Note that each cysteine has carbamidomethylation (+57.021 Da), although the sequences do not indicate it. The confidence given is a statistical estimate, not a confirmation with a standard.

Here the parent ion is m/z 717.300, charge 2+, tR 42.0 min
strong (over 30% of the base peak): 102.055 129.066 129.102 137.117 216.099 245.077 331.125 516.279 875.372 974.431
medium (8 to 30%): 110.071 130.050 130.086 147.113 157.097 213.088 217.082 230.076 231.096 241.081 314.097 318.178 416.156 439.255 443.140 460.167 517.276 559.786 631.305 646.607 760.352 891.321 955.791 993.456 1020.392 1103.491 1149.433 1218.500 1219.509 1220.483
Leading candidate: TNDEVDEDPTGNK
Estimated confidence: probable, 90%
Close rivals: none found
Modifications: none
Molecular formula: C56H88N16O28
Calculated mass: 1432.5954 Da
Explained intensity: 68%
Bond coverage: 9 of 12
Protein: Splicing factor 3B subunit 3 (SF3B3, Q15393)
Position in protein: 1062-1074
Organism: Homo sapiens
Neutral mass: 1432.585 Da
Residues whose order the peaks leave open: T1-N2, P9-T10, G11-N12
Fragment matches: 147.113 y1, 318.178 y3, 516.279 y5, 631.305 y6, 760.352 y7, 875.372 y8, 974.431 y9, 1103.491 y10, 1218.500 y11, 216.099 b2, 331.125 b3, 460.167 b4, 129.102 y1-H2O, 130.086 y1-NH3, 314.097 b3-NH3, 443.140 b4-NH3, 213.088 internal-DP, 217.082 internal-DE-CO, 230.076 internal-ND, 245.077 internal-DE, 102.055 Imm-E

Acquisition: The sample comes from Homo sapiens. Experimental condition: material: formalin-fixed paraffin-embedded tumor tissue; clinical group: diffuse large B-cell lymphoma; mixed: patient tumor and super-SILAC cell line standard; extract: tryptic peptides, strong anion exchange fractionation. The fragments were produced by HCD.